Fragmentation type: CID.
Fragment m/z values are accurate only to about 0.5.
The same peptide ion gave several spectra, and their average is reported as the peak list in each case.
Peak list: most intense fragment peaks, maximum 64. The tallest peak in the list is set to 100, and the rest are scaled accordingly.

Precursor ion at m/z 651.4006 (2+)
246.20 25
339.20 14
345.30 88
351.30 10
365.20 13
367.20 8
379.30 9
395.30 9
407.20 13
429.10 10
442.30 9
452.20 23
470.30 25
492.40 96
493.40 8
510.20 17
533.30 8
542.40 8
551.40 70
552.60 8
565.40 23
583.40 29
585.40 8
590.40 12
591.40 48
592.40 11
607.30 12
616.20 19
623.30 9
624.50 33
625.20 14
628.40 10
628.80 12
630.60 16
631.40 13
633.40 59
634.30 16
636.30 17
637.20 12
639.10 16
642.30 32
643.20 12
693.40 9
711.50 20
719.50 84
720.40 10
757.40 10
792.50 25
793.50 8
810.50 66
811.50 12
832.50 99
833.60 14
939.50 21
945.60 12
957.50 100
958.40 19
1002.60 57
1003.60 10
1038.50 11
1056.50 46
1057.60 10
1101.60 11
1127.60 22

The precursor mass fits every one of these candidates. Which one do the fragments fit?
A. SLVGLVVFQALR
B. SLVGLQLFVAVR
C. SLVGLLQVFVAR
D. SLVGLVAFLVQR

Pick C, SLVGLLQVFVAR. Totals of matched b and y ions: 9 for A, 11 for B, 17 for C and 8 for D.

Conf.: 99%
Ions assigned:
mz,ion
246.20,y2
339.20,b4-H2O
345.30,y3
442.30,a5
452.20,b5-H2O
470.30,b5
492.40,y4
493.40,y4 iso1
551.40,y10(2+)
565.40,b6-H2O
583.40,b6
591.40,y5
592.40,y5 iso1
642.30,p-H2O(2+)
693.40,b7-H2O
711.50,b7
719.50,y6
720.40,y6 iso1
792.50,b8-H2O
810.50,b8
811.50,b8 iso1
832.50,y7
833.60,y7 iso1
939.50,b9-H2O
945.60,y8
957.50,b9
958.40,b9 iso1
1002.60,y9
1003.60,y9 iso1
1101.60,y10
1127.60,b11